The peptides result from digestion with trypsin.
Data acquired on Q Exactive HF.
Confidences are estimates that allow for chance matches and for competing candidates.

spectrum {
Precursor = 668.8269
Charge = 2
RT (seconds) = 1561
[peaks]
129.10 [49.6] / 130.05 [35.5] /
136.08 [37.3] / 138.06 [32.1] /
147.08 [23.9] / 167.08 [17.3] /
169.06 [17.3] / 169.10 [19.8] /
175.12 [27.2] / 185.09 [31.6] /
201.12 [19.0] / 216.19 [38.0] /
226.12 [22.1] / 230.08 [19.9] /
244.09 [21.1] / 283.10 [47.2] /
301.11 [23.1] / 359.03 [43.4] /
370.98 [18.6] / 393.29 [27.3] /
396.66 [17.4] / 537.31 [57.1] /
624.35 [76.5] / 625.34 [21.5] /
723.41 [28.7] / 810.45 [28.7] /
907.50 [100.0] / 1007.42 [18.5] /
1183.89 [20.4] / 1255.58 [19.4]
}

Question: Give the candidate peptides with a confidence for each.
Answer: EGNEPSVSPPPAR
Posterior probability: 99%

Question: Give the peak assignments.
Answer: 175.12 = y1; 537.31 = y5; 624.35 = y6; 723.41 = y7; 810.45 = y8; 907.50 = y9; 301.11 = b3; 169.06 = b2-18; 283.10 = b3-18; 167.08 = int PS-18; 169.10 = int PA; 185.09 = int PS; 244.09 = int NE

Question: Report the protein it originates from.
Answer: mRNA stability protein (Aud_008658, A0A8H3PHP0, Aspergillus udagawae), residues 148 to 160; number of other genes with the same peptide: 2.

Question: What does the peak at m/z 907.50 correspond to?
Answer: m/z 907.50 is identified as y9, representing the last 9 residues (PSVSPPPAR), charge 1+.